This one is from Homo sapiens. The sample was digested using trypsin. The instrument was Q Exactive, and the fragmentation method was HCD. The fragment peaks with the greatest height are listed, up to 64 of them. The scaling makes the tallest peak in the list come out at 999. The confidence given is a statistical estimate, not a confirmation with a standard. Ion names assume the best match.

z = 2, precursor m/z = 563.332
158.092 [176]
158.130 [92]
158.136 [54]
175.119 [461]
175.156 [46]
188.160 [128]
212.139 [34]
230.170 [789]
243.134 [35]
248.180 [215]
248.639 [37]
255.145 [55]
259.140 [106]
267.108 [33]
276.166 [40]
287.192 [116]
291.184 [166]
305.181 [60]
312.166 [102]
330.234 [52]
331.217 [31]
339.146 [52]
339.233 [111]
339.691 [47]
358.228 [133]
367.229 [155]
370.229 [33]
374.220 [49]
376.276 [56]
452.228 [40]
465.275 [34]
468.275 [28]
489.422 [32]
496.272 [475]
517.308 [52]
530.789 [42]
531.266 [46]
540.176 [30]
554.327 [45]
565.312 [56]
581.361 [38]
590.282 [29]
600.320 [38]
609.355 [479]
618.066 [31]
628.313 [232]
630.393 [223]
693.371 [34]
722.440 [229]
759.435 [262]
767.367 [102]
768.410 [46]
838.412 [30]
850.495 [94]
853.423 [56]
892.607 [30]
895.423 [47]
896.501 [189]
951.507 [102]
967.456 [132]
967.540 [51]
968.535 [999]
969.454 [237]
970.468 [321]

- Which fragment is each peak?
  175.119 -> y1 +R | 276.166 -> y2 +T | 517.308 -> y4 +LQ | 630.393 -> y5 +I | 759.435 -> y6 +Q(deam) | 367.229 -> b1 +(tmt)-H | 496.272 -> b2 +Q(deam) | 609.355 -> b3 +I | 722.440 -> b4 +L | 850.495 -> b5 +Q | 158.092 -> y1-17 | 259.140 -> y2-17 | 339.233 -> a1 | 468.275 -> a2 | 581.361 -> a3 | 554.327 -> precursor-18^2+ | 230.170 -> whole tag

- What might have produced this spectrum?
  * (tmt)-HQ(deam)ILQTR	99%